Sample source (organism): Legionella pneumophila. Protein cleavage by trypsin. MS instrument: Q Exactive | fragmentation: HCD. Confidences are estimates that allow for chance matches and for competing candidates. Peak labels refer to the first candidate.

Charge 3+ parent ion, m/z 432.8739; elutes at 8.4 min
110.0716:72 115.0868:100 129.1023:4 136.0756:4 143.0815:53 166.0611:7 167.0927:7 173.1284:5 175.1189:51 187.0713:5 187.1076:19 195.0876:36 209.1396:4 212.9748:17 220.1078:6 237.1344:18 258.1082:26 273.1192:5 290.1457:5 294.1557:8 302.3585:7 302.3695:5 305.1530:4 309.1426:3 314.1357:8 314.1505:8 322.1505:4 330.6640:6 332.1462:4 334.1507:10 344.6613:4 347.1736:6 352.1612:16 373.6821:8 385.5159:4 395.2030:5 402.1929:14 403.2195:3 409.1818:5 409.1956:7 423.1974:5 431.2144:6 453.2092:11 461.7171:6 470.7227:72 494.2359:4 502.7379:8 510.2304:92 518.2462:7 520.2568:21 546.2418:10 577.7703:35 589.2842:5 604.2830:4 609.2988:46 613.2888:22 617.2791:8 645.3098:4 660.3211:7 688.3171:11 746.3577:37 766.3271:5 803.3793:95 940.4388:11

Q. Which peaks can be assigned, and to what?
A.
- y1+ +R, 175.1189
- y2+ +D, 290.1457
- y3+ +Y, 453.2092
- y4+ +G, 510.2304
- y5+ +V, 609.2988
- y5++, 305.1530
- y6+ +H, 746.3577
- y6++, 373.6821
- y7+ +G, 803.3793
- y7++, 402.1929
- y8+ +H, 940.4388
- y8++, 470.7227
- y9++ +V, 520.2568
- y9+++, 347.1736
- y10++ +D, 577.7703
- y10+++, 385.5159
- y11++ +A, 613.2888
- y11+++, 409.1956
- b2+ +AA, 143.0815
- b3+ +D, 258.1082
- b5+ +VH, 494.2359
- b7+ +GH, 688.3171
- b7++, 344.6613
- y2-NH3+, 273.1192
- y8-H2O++, 461.7171
- y11-H2O++, 604.2830
- a2+, 115.0868
- a7+, 660.3211
- HG-CO internal, 167.0927
- AD internal, 187.0713
- HG internal, 195.0876
- VH-CO internal, 209.1396
- VH internal, 237.1344
- VHG internal, 294.1557
- HGH internal, 332.1462
- DVH internal, 352.1612
- DVHG internal, 409.1818
- ADVH internal, 423.1974
- VHGH internal, 431.2144
- imm. H, 110.0716
- imm. Y, 136.0756

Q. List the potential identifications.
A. AADVHGHVGYDR
Assignment confidence: 99%